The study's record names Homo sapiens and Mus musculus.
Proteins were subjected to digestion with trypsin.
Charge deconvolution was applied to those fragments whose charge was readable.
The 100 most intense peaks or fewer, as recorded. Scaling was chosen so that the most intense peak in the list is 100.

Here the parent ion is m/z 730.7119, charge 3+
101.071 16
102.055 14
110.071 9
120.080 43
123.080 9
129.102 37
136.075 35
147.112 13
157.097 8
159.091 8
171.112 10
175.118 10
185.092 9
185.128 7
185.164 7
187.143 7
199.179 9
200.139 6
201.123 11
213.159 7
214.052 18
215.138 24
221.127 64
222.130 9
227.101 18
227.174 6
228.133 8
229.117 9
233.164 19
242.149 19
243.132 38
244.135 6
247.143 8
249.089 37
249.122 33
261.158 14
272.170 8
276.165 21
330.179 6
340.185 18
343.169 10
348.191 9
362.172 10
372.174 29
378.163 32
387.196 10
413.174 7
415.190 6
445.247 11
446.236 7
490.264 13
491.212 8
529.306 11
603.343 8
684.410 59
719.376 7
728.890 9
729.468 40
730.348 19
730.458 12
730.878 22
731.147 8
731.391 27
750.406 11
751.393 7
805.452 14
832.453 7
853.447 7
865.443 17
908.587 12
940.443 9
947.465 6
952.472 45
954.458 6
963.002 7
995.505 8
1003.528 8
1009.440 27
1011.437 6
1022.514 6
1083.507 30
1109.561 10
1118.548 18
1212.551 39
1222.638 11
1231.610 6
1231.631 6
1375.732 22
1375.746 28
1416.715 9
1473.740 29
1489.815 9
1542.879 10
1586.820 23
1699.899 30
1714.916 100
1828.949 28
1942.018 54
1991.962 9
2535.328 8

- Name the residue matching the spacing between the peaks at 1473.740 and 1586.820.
  A residue mass of 113.084, that of leucine or isoleucine (L/I), matches the observed gap of 113.080.

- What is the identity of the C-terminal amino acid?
  Lysine (K).

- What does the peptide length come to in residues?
  Residue count: 19.

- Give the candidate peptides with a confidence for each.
  TM[Oxidation]LELINQLDGFDPRGNIK - 0.99

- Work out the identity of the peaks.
  - 147.112: y1
- 684.410: y6
- 1003.528: y9
- 1118.548: y10
- 1231.631: y11
- 1473.740: y13
- 1586.820: y14
- 1699.899: y15
- 1828.949: y16
- 1942.018: y17
- 249.089: b2
- 362.172: b3
- 491.212: b4
- 1022.514: b18(2+)
- 129.102: y1-18
- 963.002: y17-17(2+)
- 185.092: b2-64
- 101.071: immonium Q
- 102.055: immonium E
- 120.080: immonium F

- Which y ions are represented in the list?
  y1, y6, y9, y10, y11, y13, y14, y15, y16 and y17.

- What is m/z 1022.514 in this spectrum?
  The peak at m/z 1022.514 is b18(2+): the first 18 residues (TMLELINQLDGFDPRGNI), charge 2+.

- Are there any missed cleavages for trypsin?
  1, C-terminal to R15.

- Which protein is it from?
  26S proteasome regulatory subunit 7 (PSMC2, P35998, Homo sapiens), residues 298 to 316 (not unique: other genes encoding it, 1).